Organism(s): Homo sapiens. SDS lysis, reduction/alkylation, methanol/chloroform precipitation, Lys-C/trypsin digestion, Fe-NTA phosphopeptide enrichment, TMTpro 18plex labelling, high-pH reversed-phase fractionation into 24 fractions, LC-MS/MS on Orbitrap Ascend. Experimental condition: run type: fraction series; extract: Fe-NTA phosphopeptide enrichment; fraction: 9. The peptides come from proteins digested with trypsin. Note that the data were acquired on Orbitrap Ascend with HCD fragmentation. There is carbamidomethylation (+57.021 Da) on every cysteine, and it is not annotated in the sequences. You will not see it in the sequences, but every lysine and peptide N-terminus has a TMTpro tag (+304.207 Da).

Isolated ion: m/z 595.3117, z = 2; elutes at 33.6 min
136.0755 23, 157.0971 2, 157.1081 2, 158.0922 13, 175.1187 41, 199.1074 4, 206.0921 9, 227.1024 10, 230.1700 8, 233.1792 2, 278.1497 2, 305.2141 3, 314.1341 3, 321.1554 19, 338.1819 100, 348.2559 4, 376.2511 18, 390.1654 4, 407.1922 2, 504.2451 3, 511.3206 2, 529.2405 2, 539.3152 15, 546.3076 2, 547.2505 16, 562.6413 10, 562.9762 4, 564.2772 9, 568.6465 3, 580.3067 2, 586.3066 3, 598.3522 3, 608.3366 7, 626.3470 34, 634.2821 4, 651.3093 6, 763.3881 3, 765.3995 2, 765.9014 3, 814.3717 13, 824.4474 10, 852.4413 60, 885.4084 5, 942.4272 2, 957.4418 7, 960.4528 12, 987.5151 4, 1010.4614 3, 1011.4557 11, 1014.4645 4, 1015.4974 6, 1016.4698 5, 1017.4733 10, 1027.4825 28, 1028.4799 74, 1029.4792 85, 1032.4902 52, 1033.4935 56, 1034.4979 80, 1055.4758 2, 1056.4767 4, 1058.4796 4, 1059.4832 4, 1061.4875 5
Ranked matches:
* AYSPEYR: 99%
Modified residues: only the fixed ones | Share of listed intensity explained: 46% | Precursor neutral mass: 1188.609 Da
Ion assignments:
m/z 175.1187: y1 +R
m/z 338.1819: y2 +Y
m/z 564.2772: y4 +PE
m/z 651.3093: y5 +S
m/z 814.3717: y6 +Y
m/z 376.2511: b1 +A
m/z 539.3152: b2 +Y
m/z 626.3470: b3 +S
m/z 852.4413: b5 +PE
m/z 1015.4974: b6 +Y
m/z 157.1081: y1-H2O
m/z 158.0922: y1-NH3
m/z 321.1554: y2-NH3
m/z 547.2505: y4-NH3
m/z 634.2821: y5-NH3
m/z 608.3366: b3-H2O
m/z 348.2559: a1
m/z 511.3206: a2
m/z 598.3522: a3
m/z 824.4474: a5
m/z 987.5151: a6
m/z 586.3066: p-H2O(2+)
m/z 199.1074: internal PE-CO
m/z 227.1024: internal PE
m/z 314.1341: internal SPE
m/z 390.1654: internal PEY
m/z 136.0755: Y immonium
m/z 305.2141: whole tag